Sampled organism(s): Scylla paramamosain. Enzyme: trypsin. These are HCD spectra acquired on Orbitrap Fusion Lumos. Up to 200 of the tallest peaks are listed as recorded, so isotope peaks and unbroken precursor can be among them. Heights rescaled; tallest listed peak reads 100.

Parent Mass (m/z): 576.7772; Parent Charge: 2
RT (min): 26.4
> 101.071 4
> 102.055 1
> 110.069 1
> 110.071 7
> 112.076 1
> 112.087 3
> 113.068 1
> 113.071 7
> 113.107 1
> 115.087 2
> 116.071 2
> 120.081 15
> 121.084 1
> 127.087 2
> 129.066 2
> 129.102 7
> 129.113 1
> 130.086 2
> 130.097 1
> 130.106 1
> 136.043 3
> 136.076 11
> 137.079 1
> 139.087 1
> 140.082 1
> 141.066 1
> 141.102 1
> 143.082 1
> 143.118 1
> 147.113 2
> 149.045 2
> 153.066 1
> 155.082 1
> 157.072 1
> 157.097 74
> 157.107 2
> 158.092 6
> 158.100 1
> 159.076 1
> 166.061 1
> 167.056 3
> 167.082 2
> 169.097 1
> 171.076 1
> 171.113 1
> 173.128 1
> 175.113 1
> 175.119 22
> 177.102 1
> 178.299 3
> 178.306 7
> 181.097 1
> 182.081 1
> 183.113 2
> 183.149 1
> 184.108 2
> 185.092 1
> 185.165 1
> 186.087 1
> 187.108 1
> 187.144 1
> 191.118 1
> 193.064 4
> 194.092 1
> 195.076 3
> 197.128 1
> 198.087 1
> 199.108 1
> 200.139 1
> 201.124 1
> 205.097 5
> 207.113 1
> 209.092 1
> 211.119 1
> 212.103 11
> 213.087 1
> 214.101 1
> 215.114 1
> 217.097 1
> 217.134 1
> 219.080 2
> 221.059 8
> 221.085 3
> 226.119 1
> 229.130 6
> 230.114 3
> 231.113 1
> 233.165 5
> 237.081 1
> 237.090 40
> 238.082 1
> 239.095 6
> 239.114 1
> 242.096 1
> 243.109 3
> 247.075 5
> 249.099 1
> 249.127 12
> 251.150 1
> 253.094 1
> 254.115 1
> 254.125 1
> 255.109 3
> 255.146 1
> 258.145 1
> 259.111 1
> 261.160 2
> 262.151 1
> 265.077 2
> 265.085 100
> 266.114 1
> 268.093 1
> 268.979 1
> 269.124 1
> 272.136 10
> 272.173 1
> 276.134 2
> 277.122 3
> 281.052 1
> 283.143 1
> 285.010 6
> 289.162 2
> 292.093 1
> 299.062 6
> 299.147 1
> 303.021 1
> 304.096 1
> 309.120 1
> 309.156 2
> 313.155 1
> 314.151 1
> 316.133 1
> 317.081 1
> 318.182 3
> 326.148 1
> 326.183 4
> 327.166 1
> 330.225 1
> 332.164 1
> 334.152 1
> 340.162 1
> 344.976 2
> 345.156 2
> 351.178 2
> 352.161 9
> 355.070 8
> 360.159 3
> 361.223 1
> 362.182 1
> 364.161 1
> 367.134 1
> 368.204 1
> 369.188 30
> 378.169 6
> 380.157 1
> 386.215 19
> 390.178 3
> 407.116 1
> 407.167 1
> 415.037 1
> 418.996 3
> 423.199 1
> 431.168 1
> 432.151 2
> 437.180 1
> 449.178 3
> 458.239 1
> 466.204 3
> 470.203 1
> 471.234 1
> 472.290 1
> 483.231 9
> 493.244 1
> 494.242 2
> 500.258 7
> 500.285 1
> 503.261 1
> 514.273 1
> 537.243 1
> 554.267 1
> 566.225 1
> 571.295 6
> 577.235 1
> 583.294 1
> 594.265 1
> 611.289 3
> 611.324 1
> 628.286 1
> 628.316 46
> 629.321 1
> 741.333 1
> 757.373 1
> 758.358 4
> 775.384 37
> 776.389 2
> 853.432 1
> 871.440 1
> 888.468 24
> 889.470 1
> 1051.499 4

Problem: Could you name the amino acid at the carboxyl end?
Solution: The residue is arginine (R).

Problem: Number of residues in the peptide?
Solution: 10 amino acid residues.

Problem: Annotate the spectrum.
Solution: 265.085 is b2, 628.316 is y6, 237.090 is a2, 775.384 is y7, 369.188 is y3-NH3, 888.468 is y8, 175.119 is y1, 386.215 is y3, 120.081 is immonium F, 249.127 is int M(diox)L-CO, 212.103 is int NP, 272.136 is y2-NH3, 483.231 is y4-NH3, 500.258 is y4, 571.295 is y5, 158.092 is y1-NH3, 378.169 is b3, 247.075 is b2-H2O, 233.165 is int LF-CO, 205.097 is int FG, 101.071 is int GA-CO, 1051.499 is y9, 758.358 is y7-NH3, 112.087 is immonium R-NH3, 243.109 is int GAN, 318.182 is int LFG, 611.289 is y6-NH3, 360.159 is b3-H2O, 277.122 is int M(diox)L, 390.178 is int FGAN, 184.108 is int NP-CO, 261.160 is int LF, 276.134 is int FGA, 129.066 is int GA, 157.107 is y1-H2O, 289.162 is y2, 776.389 is y7 isotope, 871.440 is y8-NH3, 629.321 is y6 isotope, 340.162 is int GANP, 186.087 is int AN, 889.470 is y8 isotope, 283.143 is int ANP, 554.267 is y5-NH3, 326.148 is int NPN, 121.084 is immonium F isotope, 129.113 is immonium R, 368.204 is y3-H2O, 177.102 is int FG-CO

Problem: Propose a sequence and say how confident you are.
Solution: TM(diox)LFGANPNR
Estimated confidence: 90%
Lower-ranked matches: none

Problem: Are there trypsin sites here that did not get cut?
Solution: Zero.

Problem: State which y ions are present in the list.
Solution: y1, y2, y3, y4, y5, y6, y7, y8 and y9.

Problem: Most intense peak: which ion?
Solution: The ion b2 gives the peak at m/z 265.085; it corresponds to the first 2 residues (TM), charge 1+.